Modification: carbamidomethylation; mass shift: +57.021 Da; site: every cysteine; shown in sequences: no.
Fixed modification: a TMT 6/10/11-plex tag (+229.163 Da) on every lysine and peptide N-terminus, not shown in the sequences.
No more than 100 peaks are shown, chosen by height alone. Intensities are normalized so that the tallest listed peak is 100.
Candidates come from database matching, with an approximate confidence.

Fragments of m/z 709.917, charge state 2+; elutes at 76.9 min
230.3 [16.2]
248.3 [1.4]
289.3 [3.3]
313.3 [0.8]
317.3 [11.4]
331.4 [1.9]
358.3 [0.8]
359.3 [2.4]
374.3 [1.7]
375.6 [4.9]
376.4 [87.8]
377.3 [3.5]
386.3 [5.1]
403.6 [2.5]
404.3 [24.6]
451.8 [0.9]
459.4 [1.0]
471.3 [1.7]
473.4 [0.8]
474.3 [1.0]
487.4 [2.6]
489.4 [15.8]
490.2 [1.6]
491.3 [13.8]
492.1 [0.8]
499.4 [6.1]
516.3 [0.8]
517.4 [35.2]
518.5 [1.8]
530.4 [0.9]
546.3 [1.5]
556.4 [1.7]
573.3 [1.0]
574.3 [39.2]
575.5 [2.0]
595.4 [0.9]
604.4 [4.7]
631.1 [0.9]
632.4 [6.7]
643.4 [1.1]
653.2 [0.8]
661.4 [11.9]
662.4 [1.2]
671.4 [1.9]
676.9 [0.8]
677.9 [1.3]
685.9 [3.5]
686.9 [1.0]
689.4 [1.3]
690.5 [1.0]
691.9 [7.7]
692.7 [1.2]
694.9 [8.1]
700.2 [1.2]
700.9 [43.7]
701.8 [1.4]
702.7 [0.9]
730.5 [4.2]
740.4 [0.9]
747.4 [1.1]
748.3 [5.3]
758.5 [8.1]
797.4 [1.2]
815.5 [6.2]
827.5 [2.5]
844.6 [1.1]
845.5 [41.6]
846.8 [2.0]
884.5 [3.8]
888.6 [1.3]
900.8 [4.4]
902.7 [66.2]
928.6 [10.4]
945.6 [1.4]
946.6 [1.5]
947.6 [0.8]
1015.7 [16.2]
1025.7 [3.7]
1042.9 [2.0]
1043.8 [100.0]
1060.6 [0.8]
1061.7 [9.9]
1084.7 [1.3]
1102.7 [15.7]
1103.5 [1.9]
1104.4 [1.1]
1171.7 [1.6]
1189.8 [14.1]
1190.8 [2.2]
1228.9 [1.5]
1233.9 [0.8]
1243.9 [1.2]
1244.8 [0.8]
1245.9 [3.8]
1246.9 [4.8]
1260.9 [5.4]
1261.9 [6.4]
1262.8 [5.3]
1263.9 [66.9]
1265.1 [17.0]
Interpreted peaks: {"289.3": "a1", "317.3": "b1", "359.3": "y1-NH3", "376.4": "y1", "377.3": "y1 13C", "386.3": "b2-H2O", "404.3": "b2", "489.4": "a3", "491.3": "y2", "492.1": "y2 13C", "499.4": "b3-H2O", "517.4": "b3", "518.5": "b3 13C", "574.3": "b4", "575.5": "b4 13C", "604.4": "y3", "661.4": "y4", "662.4": "y4 13C", "700.9": "prec-H2O++", "758.5": "b6", "815.5": "b7", "827.5": "y6-H2O", "845.5": "y6", "884.5": "y7-H2O", "902.7": "y7", "928.6": "b8", "1015.7": "y8", "1025.7": "b9-H2O", "1043.8": "b9", "1102.7": "y9"}
Best candidate: SSLGPSGLDK, probability 0.99
Mods: only the fixed ones
Formula: C56[13C]8H109N13[15N]2O20
Calculated monoisotopic mass: 1417.8182 Da
Explained intensity: 69%
Source protein: T-complex protein 1 subunit alpha (PAPYR_5916, A0ABQ8UGI0)
Location: 419-428
Organism: Paratrimastix pyriformis
Order not fixed by the main ion series: P5-S6

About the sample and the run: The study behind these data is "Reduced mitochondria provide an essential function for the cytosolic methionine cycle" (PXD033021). The sample analysed here came from Paratrimastix pyriformis. The protease here was trypsin. Which instrument and fragmentation? Orbitrap Fusion and CID. Fragment masses are of low resolution, good to about 0.5 m/z.